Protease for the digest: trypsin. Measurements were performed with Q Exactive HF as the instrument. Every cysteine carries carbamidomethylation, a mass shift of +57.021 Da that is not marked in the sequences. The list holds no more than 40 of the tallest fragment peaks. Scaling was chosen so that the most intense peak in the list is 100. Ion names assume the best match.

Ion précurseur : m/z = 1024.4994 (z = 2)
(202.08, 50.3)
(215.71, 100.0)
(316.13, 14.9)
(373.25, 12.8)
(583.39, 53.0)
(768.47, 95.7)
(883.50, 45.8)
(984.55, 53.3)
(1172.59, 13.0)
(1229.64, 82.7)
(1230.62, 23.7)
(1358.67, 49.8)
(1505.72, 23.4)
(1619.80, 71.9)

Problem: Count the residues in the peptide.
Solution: It has 20 residues.

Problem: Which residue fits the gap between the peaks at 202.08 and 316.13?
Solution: Gap of 114.05 observed, consistent with residue mass 114.04 for asparagine (N).

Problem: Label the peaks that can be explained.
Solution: 373.25 -> y3, 583.39 -> y5, 768.47 -> y7, 883.50 -> y8, 984.55 -> y9, 1172.59 -> y11, 1229.64 -> y12, 1358.67 -> y13, 1505.72 -> y14, 1619.80 -> y16, 202.08 -> b2, 316.13 -> b3

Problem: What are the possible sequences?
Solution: SNNLGGFEGGMTN[Deamidated]GQPIVVR [almost certain, 99%]

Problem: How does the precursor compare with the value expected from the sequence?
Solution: The m/z should be 1024.4969 in theory, so the error is +2.4 ppm.

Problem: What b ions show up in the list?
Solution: b2 and b3.